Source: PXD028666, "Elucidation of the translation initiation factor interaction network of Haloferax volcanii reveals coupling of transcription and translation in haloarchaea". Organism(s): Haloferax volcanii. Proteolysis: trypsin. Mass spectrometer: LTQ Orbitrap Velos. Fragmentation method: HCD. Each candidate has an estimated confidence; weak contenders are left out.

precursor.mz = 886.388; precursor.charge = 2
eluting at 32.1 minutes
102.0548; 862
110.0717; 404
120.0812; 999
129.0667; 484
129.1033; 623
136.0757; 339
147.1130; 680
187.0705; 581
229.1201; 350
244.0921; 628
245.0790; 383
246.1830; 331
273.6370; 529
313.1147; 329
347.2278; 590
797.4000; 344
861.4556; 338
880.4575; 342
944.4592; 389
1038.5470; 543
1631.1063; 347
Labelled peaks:
Imm-E 102.0548
Imm-F 120.0812
b2+ 129.0667
y1-H2O+ 129.1033
Imm-Y 136.0757
y1+ 147.1130
internal GEG 244.0921
y2+ 246.1830
y3+ 347.2278
y8-CH4SO+ 944.4592
Leading candidate: AGEGSGFGTM(ox)GM(ox)FYTVK
Confidence: strong
Modified residues: oxidation on M10 and oxidation on M12 | Theoretical neutral mass: 1770.7593 Da | Matched intensity: 57% | Cleavages seen: 4 of 16 | Protein match: Heme-binding protein (JK351_12795, A0A8T5CGM3) | Taxon: Haloferax volcanii | Observed mass: 1770.761 Da